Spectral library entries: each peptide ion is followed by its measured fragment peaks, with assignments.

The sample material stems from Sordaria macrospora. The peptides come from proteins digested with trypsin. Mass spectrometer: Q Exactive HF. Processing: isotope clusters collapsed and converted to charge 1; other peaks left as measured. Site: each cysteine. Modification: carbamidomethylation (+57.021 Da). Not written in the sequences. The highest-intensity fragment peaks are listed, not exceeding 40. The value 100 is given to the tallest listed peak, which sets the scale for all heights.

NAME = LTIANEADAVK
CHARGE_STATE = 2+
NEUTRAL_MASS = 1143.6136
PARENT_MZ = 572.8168
84.081 | 7.2 <imm. K-NH3>,
86.097 | 100.0 <imm. L/I>,
102.056 | 6.6 <imm. E>,
110.072 | 9.2,
120.081 | 8.1,
129.102 | 12.3 <y1-H2O>,
130.087 | 6.6 <y1-NH3>,
131.082 | 10.9,
142.123 | 19.4,
147.113 | 16.1 <y1>,
152.107 | 7.2,
157.134 | 8.4 <internal IA-CO>,
159.077 | 13.7,
169.134 | 6.8,
175.119 | 7.7,
185.128 | 12.3 <internal IA>,
187.144 | 63.8 <a2>,
197.128 | 21.8 <b2-H2O>,
215.139 | 46.5 <b2>,
216.098 | 3.0,
255.146 | 6.1,
286.177 | 5.6 <internal TIA>,
310.214 | 24.5 <b3-H2O>,
315.131 | 8.5 <internal ANE>,
317.218 | 10.4 <y3>,
432.249 | 7.9 <y4>,
480.258 | 8.3,
501.199 | 6.5,
503.285 | 13.0 <y5>,
608.319 | 6.5,
632.330 | 9.1 <y6>,
654.282 | 5.5,
746.371 | 45.9 <y7>,
755.392 | 8.9,
775.328 | 3.2,
817.406 | 97.1 <y8>,
856.436 | 14.9,
930.492 | 57.0 <y9>,
943.513 | 10.8,
1031.539 | 15.5 <y10>
$$$$
Confidence: secure, 99%

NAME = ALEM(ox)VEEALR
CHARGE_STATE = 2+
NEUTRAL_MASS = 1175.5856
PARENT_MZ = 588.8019
84.045 | 9.7 <imm. E-H2O>,
84.081 | 12.4,
86.097 | 92.6 <imm. L/I>,
102.055 | 9.9 <imm. E>,
110.072 | 17.3,
120.081 | 23.6,
129.103 | 21.9,
136.076 | 26.3,
143.118 | 15.5,
147.113 | 11.8,
157.134 | 100.0 <a2>,
159.092 | 11.6,
171.113 | 14.2,
173.129 | 25.5,
175.120 | 33.3 <y1>,
185.129 | 54.5 <b2>,
187.144 | 17.2,
199.180 | 10.3,
201.123 | 10.4,
215.140 | 12.3,
243.109 | 9.2,
259.074 | 29.5 <internal EM(ox)-H2O>,
277.086 | 18.8 <internal EM(ox)>,
288.203 | 11.3 <y2>,
314.171 | 18.6 <b3>,
359.241 | 24.5 <y3>,
461.207 | 9.1 <b4>,
488.283 | 39.2 <y4>,
556.804 | 19.0 <precursor-CH4SO 2+>,
617.326 | 83.3 <y5>,
716.396 | 70.4 <y6>,
767.371 | 17.9,
799.431 | 33.8 <y7-CH4SO>,
863.431 | 54.6 <y7>,
910.459 | 11.3,
928.475 | 40.8 <y8-CH4SO>,
937.467 | 9.3,
950.431 | 12.0,
981.472 | 9.2,
992.473 | 41.2 <y8>
$$$$
Confidence: secure, 99%

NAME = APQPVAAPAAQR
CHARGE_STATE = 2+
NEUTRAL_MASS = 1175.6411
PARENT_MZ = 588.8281
84.045 | 10.8 <imm. Q-NH3>,
84.082 | 7.2,
86.097 | 3.9,
101.072 | 24.5 <imm. Q>,
110.072 | 3.7,
115.087 | 3.4,
129.103 | 9.4,
130.086 | 1.6,
136.076 | 1.9,
141.102 | 8.9 <a2>,
147.113 | 1.9,
169.098 | 9.1 <b2>,
169.133 | 5.5 <internal PV-CO>,
175.119 | 5.3 <y1>,
186.124 | 3.3,
197.129 | 3.5 <internal PV>,
198.124 | 1.5 <internal PQ-CO>,
204.135 | 1.5,
208.110 | 1.5,
226.119 | 15.4 <internal PQ>,
244.166 | 1.6,
268.166 | 4.0 <internal PVA>,
271.656 | 1.7,
279.146 | 6.4 <b3-H2O>,
280.166 | 3.1,
297.156 | 6.8 <b3>,
339.203 | 3.0 <internal PVAA>,
379.196 | 6.0,
440.753 | 9.0 <y9 2+>,
525.280 | 3.2 <y5-NH3>,
542.306 | 25.2 <y5>,
613.342 | 10.2 <y6>,
684.379 | 21.5 <y7>,
775.388 | 1.5,
783.447 | 7.4 <y8>,
880.503 | 100.0 <y9>,
990.547 | 15.3,
991.530 | 3.7 <y10-NH3>,
1008.559 | 10.4 <y10>,
1176.640 | 6.6
$$$$
Confidence: secure, 99%

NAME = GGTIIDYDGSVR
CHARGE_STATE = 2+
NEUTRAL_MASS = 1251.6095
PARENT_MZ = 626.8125
101.072 | 2.3,
110.072 | 2.7,
120.081 | 10.6,
129.102 | 7.2,
136.076 | 5.7 <imm. Y>,
143.118 | 2.2,
155.082 | 6.1,
169.134 | 6.4,
170.093 | 5.8,
171.113 | 5.5,
175.119 | 10.6 <y1>,
187.144 | 11.2 <internal TI-CO>,
188.103 | 2.8 <a3>,
197.128 | 2.9 <internal TI-H2O>,
198.087 | 14.6 <b3-H2O>,
199.181 | 7.8 <internal II-CO>,
215.139 | 2.6 <internal TI>,
216.098 | 25.6 <b3>,
226.155 | 2.3,
227.175 | 3.0 <internal II>,
244.167 | 8.8,
257.160 | 2.6 <y2-NH3>,
274.187 | 7.1 <y2>,
283.176 | 43.2,
301.187 | 11.2 <a4>,
311.171 | 28.1 <b4-H2O>,
329.182 | 13.6 <b4>,
396.261 | 2.5,
418.241 | 33.6 <y4>,
533.267 | 10.2 <y5>,
644.348 | 6.1,
696.333 | 42.3 <y6>,
791.415 | 5.7,
811.360 | 77.4 <y7>,
893.437 | 2.5,
905.455 | 9.3,
924.443 | 100.0 <y8>,
984.489 | 5.5,
1037.524 | 7.2 <y9>,
1144.647 | 13.6
$$$$
Confidence: secure, 99%

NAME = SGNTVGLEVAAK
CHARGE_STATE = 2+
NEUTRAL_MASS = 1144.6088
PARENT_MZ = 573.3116
84.082 | 12.4 <imm. K-NH3>,
86.097 | 38.9 <imm. L/I>,
87.056 | 15.5 <imm. N>,
129.103 | 19.9 <y1-H2O>,
130.086 | 10.2 <y1-NH3>,
143.118 | 11.8 <internal GL-CO>,
145.061 | 12.7 <b2>,
147.113 | 20.1 <y1>,
171.113 | 13.9 <internal GL>,
175.119 | 8.0,
183.114 | 14.3,
200.140 | 13.4 <y2-H2O>,
201.124 | 29.8 <y2-NH3>,
216.099 | 8.6 <internal NT>,
218.150 | 16.1 <y2>,
259.105 | 13.0 <b3>,
289.188 | 20.7 <y3>,
300.156 | 13.3 <internal GLE>,
313.147 | 13.1,
326.168 | 11.0,
342.141 | 27.6 <b4-H2O>,
360.151 | 17.9 <b4>,
388.255 | 15.9 <y4>,
396.189 | 8.2,
399.222 | 8.0 <internal VGLE>,
414.199 | 16.4,
441.211 | 9.1 <b5-H2O>,
470.260 | 8.0,
473.274 | 8.3,
517.301 | 10.1 <y5>,
636.319 | 7.7,
687.405 | 100.0 <y7>,
733.369 | 10.7,
786.478 | 26.3 <y8>,
803.394 | 16.2,
887.528 | 11.8 <y9>,
916.469 | 12.9,
934.446 | 18.7,
1031.499 | 30.0,
1144.650 | 19.6
$$$$
Confidence: secure, 99%